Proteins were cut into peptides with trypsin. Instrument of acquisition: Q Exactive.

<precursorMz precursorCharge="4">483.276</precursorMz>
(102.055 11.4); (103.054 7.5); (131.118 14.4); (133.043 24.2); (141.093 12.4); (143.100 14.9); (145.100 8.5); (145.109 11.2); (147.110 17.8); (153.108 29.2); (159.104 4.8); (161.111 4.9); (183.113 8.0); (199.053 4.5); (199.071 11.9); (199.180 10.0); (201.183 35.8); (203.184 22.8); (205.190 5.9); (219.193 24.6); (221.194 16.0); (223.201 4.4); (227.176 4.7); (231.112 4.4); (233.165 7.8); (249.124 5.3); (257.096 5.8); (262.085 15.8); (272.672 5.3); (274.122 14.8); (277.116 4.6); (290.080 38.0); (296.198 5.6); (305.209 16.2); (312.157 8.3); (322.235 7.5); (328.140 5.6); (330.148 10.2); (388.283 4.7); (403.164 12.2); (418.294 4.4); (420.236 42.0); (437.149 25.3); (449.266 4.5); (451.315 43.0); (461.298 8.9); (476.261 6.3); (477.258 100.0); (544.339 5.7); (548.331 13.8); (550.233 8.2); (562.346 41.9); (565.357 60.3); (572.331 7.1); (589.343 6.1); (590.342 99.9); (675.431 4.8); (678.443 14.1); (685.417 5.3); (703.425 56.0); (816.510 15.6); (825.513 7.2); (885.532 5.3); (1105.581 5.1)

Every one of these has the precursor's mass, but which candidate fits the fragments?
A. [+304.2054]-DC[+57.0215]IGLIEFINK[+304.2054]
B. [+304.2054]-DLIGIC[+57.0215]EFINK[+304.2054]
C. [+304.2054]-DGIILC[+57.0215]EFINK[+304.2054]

[+304.2054]-DGIILC[+57.0215]EFINK[+304.2054], choice C. Ion types: b and y; matched: 6 for A, 8 for B and 10 for C.

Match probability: 0.99
Identified fragments:
102.06 → Imm-E
133.04 → Imm-C(cam)
199.18 → int. II-28
227.18 → int. II
249.12 → int. EF-28
262.09 → int. C[+57.0215]E-28
274.12 → int. LC[+57.0215]
277.12 → int. EF
290.08 → int. C[+57.0215]E
305.21 → whole tag
403.16 → int. LC[+57.0215]E
420.24 → b1
437.15 → int. C[+57.0215]EF
449.27 → a2
451.32 → y1
477.26 → b2
548.33 → y2-17
550.23 → int. LC[+57.0215]EF
562.35 → a3
565.36 → y2
572.33 → b3-18
590.34 → b3
675.43 → a4
678.44 → y3
685.42 → b4-18
703.43 → b4
816.51 → b5
825.51 → y4
1105.58 → b7